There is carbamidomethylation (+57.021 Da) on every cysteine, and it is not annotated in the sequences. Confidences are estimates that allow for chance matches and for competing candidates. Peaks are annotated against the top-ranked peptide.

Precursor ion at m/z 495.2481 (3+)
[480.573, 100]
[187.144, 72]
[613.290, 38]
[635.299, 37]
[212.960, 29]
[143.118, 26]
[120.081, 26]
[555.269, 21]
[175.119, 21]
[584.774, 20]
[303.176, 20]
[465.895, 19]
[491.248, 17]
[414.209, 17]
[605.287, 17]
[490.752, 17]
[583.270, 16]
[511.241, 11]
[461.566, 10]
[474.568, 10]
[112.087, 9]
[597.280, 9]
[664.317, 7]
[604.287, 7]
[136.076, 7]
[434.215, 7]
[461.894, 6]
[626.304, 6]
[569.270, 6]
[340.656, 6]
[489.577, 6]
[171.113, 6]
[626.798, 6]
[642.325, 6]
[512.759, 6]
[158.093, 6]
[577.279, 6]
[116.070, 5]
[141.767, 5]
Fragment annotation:
mz,ion
175.119,y1 +R
303.176,y3 +AG
340.656,y6 2+ +PLE(+37.95)
511.241,y9 2+ +PMI
584.774,y10 2+ +F
635.299,y11 2+ +T
461.566,y12 3+ +L
158.093,y1-NH3
187.144,a2
489.577,parent-NH3 3+
112.087,R-NH3 immonium
120.081,F immonium
Sequence: TLTFPMIPLEAGR, carrying a calcium ion in place of two protons (+37.947 Da) at an undetermined site 90%

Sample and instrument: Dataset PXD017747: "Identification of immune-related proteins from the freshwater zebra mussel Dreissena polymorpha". The sample under study is from Dreissena polymorpha. Cleavage enzyme: trypsin. MS instrument: Q Exactive HF.